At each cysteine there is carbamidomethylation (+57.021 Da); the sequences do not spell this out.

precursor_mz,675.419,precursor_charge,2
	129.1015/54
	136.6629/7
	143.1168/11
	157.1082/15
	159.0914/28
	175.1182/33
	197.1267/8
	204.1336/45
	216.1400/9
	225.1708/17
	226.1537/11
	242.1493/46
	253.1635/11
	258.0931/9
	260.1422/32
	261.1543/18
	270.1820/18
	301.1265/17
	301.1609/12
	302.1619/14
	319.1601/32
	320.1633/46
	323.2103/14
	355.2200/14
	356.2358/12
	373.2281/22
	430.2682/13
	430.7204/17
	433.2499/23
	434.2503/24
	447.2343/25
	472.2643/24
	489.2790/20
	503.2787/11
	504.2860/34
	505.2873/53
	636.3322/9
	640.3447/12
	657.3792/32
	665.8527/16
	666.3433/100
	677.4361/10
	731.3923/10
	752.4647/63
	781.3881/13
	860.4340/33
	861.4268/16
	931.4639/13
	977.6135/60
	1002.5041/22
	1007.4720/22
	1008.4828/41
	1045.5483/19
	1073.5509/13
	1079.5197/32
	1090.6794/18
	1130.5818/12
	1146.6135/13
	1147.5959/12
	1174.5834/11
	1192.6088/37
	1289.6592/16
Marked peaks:
ion	m/z
y4	430.27
y7	752.46
y9	977.61
y10	1090.68
b2	260.14
b3	373.23
y1-H2O	129.10
b3-H2O	355.22
Candidate sequences:
1. MKLPKPPKPVSK | 0.90
Modified residues: none | Formula: C63H112N16O14S | Monoisotopic mass: 1348.8265 Da | Cleavages seen: 4 of 11 | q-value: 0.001 | Observed mass: 1348.823 Da

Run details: The material is from Homo sapiens. For digestion, trypsin was used. Recorded on Orbitrap Fusion Lumos.